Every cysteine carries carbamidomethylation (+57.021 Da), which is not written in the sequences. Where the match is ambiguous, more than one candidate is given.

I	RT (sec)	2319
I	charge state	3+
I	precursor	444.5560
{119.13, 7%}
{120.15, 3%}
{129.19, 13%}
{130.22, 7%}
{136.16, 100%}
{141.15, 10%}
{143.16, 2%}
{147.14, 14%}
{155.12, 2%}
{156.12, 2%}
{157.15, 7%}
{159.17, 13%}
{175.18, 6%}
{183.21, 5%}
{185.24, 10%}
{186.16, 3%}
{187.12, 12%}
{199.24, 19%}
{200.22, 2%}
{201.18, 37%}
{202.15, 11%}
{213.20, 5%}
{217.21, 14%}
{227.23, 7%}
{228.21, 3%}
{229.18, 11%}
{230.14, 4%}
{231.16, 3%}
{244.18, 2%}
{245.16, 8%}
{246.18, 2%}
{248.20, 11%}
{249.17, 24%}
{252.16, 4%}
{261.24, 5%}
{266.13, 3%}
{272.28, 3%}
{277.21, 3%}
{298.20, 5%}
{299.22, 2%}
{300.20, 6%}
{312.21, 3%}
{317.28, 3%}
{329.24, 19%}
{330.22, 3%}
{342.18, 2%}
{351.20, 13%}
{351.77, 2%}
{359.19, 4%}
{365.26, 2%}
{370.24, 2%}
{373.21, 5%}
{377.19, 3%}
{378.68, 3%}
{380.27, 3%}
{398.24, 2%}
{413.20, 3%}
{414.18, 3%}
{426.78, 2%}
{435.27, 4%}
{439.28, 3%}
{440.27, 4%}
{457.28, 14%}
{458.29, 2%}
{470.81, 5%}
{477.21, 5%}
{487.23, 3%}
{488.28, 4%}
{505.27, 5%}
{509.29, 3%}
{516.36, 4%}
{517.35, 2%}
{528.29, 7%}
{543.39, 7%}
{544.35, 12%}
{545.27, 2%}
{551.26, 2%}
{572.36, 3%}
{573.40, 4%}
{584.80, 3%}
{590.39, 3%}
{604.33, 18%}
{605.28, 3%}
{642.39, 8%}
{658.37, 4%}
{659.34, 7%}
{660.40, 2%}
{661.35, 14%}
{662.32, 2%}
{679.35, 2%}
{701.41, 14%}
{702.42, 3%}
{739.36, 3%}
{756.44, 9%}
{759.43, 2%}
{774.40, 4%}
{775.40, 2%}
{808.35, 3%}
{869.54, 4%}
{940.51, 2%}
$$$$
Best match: YLDALNHQETK
Confidence: very high, 99%
Modified residues: none; Chemical formula: C58H90N16O20; Calculated monoisotopic mass: 1330.6517 Da; Error: -4.2 ppm; Bonds covered: 9 of 10; Species: Prymnesium parvum; Order not fixed by the main ion series: Y1-L2
Assigned peaks: y1-H2O (129.19); imm. Y (136.16); y1 (147.14); y2 (248.20); a2 (249.17); b2 (277.21); y3 (377.19); y4 (505.27); y5 (642.39); y6 (756.44); y7 (869.54); y8 (940.51)

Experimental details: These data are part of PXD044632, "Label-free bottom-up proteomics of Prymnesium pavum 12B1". The sample was taken from Prymnesium parvum. Recorded for this sample: strain: 12B1; material: lyophilized cell pellet; extract: tryptic peptides (urea/SDS lysate). Cleaved with trypsin. Setup: Orbitrap Fusion, HCD. Fragment masses are of low resolution, good to about 0.5 m/z.